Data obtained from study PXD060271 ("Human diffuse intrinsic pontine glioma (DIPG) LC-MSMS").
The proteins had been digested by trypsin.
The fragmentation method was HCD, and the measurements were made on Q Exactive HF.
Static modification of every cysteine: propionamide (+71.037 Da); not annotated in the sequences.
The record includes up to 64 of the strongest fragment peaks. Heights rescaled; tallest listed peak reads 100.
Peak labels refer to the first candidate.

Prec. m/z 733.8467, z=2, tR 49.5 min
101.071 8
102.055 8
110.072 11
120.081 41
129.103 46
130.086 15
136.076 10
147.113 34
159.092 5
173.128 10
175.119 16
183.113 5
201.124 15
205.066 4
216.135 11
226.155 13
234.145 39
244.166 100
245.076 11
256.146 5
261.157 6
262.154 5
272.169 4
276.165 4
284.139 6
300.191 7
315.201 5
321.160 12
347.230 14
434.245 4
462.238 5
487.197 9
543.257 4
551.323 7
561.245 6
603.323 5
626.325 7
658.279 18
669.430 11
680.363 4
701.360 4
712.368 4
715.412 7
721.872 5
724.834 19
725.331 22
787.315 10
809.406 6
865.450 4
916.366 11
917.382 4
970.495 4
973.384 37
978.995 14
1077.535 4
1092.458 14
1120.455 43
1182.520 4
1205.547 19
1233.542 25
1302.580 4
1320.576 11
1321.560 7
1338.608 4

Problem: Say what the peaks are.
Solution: {"147.113": "y(1)", "234.145": "y(2)", "347.230": "y(3)", "551.323": "y(5)", "680.363": "y(6)", "809.406": "y(7)", "543.257": "b(5)", "658.279": "b(6)", "916.366": "b(8)", "973.384": "b(9)", "487.197": "b(9) 2+", "1120.455": "b(10)", "1233.542": "b(11)", "1320.576": "b(12)", "129.103": "y(1)-H2O", "130.086": "y(1)-NH3", "216.135": "y(2)-H2O", "1092.458": "a(10)", "1205.547": "a(11)", "724.834": "prec-H2O 2+", "725.331": "prec-NH3 2+", "173.128": "int. LS-CO", "183.113": "int. LS-H2O", "201.124": "int. LS", "245.076": "int. ED", "102.055": "E immonium", "120.081": "F immonium"}

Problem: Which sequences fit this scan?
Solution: REAGEDEEGFLSK - 0.99

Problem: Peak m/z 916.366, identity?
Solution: That peak, m/z 916.366, is b(8): the first 8 residues (REAGEDEE), charge 1+.

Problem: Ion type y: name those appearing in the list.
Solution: y1, y2, y3, y5, y6 and y7.

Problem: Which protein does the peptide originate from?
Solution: DnaJ homolog subfamily A member 3, mitochondrial (DNAJA3, Q96EY1), residues 461 to 473.